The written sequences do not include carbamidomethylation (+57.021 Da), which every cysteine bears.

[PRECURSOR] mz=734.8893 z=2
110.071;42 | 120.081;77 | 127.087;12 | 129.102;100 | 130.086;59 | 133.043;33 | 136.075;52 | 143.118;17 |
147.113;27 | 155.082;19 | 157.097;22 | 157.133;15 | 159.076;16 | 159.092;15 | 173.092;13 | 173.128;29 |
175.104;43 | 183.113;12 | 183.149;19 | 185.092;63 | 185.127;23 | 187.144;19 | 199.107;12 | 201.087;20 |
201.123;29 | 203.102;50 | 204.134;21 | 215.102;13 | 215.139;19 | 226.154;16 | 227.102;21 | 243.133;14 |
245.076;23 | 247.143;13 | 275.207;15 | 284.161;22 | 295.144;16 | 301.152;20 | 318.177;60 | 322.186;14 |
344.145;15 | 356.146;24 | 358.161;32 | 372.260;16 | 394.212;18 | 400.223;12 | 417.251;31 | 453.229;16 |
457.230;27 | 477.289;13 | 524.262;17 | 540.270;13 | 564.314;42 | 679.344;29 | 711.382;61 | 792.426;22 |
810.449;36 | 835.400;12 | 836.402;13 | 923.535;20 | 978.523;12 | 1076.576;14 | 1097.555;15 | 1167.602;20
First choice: TTVDELVFFVNGK 0.99
Molecular formula: C68H105N15O21 | Monoisotopic mass: 1467.7609 Da | Share of listed intensity explained: 57% | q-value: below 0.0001 | Stretches of unproven order: D4-E5, F9-V10
Labelled peaks:
110.071;42 unassigned | 120.081;77 imm(F) | 127.087;12 unassigned | 129.102;100 y1-H2O | 130.086;59 y1-NH3 | 133.043;33 unassigned | 136.075;52 unassigned | 143.118;17 unassigned |
147.113;27 y1 | 155.082;19 unassigned | 157.097;22 unassigned | 157.133;15 unassigned | 159.076;16 unassigned | 159.092;15 unassigned | 173.092;13 unassigned | 173.128;29 internal TV-CO |
175.104;43 unassigned | 183.113;12 internal TV-H2O | 183.149;19 unassigned | 185.092;63 b2-H2O | 185.127;23 unassigned | 187.144;19 unassigned | 199.107;12 unassigned | 201.087;20 unassigned |
201.123;29 internal TV | 203.102;50 b2 | 204.134;21 y2 | 215.102;13 internal VD | 215.139;19 internal EL-CO | 226.154;16 unassigned | 227.102;21 unassigned | 243.133;14 internal EL |
245.076;23 internal DE | 247.143;13 internal VF | 275.207;15 unassigned | 284.161;22 b3-H2O | 295.144;16 internal FF | 301.152;20 y3-NH3 | 318.177;60 y3 | 322.186;14 unassigned |
344.145;15 internal VDE | 356.146;24 unassigned | 358.161;32 internal DEL | 372.260;16 unassigned | 394.212;18 internal VFF | 400.223;12 y4-NH3 | 417.251;31 unassigned | 453.229;16 unassigned |
457.230;27 internal VDEL | 477.289;13 unassigned | 524.262;17 unassigned | 540.270;13 unassigned | 564.314;42 y5 | 679.344;29 unassigned | 711.382;61 y6 | 792.426;22 unassigned |
810.449;36 y7 | 835.400;12 unassigned | 836.402;13 unassigned | 923.535;20 y8 | 978.523;12 unassigned | 1076.576;14 unassigned | 1097.555;15 unassigned | 1167.602;20 y10
Another precursor seems to contribute: AIHMALDCCGIAGPLEQFISDTCPKK (4+), giving 185.127 b2, 275.207 y2, 322.186 b3, 372.260 y3, 453.229 b4, 524.262 b5, 835.400 y7

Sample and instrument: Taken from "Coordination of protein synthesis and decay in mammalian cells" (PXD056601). The sample under study is from Mus musculus. Proteolytic enzyme: trypsin. MS2 spectra: HCD, acquired on Orbitrap Exploris 480.